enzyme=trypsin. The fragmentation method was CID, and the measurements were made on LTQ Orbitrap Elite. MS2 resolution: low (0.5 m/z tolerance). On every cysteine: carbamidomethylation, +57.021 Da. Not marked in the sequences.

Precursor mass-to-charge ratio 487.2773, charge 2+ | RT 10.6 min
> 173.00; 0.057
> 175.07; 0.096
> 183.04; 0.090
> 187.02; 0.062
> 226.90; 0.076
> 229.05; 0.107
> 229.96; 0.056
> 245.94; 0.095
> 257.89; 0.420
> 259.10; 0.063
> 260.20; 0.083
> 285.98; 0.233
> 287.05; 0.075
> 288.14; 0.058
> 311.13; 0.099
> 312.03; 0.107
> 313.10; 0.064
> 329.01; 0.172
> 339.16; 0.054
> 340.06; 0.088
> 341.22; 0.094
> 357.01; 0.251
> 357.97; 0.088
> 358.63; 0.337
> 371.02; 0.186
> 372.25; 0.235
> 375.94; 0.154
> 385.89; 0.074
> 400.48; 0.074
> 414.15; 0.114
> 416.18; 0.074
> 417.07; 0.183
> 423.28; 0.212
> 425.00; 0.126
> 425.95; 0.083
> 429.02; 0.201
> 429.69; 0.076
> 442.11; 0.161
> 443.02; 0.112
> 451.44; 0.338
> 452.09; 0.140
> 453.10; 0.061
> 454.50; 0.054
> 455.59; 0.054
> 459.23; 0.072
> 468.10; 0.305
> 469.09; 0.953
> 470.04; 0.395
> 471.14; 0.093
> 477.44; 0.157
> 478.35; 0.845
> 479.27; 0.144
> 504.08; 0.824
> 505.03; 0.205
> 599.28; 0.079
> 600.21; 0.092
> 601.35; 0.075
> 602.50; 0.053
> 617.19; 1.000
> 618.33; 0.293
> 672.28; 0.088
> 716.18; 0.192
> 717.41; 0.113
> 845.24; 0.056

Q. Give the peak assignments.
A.
257.89 b3+
285.98 y2-NH3+
329.01 a4+
357.01 b4+
357.97 b4+ isotope
358.63 y6++
414.15 b8++ or y7-H2O++
417.07 y3+
423.28 y7++
442.11 a5+
451.44 y8++
452.09 b5-H2O+
478.35 precursor-H2O++
504.08 y4+
505.03 y4+ isotope
599.28 y5-H2O+
617.19 y5+
618.33 y5+ isotope
716.18 y6+
845.24 y7+

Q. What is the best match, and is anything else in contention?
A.
* AGEVLSNRK: confident

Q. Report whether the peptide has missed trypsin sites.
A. 1 missed, following R8.

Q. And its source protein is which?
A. NADH-quinone oxidoreductase subunit J (nuoJ, P0AFE2), residues 164 to 172.

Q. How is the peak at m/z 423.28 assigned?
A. The ion observed at m/z 423.28 is y7++. It represents the last 7 residues (EVLSNRK), charge 2+.

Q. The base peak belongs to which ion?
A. m/z 617.19 = y5+; the last 5 residues (LSNRK), charge 1+.